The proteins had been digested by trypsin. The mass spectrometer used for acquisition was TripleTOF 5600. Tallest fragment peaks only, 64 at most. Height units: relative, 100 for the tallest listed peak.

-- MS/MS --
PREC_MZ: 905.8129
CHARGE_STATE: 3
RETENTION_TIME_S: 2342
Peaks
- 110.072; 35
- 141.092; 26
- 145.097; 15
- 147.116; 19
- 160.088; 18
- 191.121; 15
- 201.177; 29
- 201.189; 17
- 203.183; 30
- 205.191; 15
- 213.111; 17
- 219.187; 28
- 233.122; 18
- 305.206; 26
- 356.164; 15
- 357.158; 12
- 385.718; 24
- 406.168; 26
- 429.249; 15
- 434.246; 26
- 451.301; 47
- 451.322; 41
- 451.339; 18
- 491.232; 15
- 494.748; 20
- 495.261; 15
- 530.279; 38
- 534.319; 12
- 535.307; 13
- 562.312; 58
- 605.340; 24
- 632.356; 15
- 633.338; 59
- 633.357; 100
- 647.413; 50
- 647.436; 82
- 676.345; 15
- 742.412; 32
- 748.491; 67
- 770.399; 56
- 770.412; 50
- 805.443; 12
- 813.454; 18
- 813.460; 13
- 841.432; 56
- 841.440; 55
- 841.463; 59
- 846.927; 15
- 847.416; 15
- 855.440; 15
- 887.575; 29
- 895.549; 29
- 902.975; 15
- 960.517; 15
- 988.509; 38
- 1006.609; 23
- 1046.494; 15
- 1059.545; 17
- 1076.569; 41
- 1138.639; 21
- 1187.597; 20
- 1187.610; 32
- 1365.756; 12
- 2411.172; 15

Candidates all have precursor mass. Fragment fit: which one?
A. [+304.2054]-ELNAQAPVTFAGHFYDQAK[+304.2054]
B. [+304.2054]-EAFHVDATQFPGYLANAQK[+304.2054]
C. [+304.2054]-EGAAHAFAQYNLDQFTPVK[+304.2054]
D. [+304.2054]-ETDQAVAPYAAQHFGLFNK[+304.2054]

C, sequence [+304.2054]-EGAAHAFAQYNLDQFTPVK[+304.2054].

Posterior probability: 0.99
Fragment assignments: imm(H) = 110.072, y1 = 451.322, b8 2+ = 530.279, a3 = 534.319, b3 = 562.312, b4 = 633.357, y3 = 647.436, a5 = 742.412, y4 = 748.491, b5 = 770.412, a6 = 813.454, b6 = 841.440, b13 2+ = 846.927, y5 = 895.549, a7 = 960.517, b7 = 988.509, b8 = 1059.545, y7 = 1138.639, b9 = 1187.610, y9 = 1365.756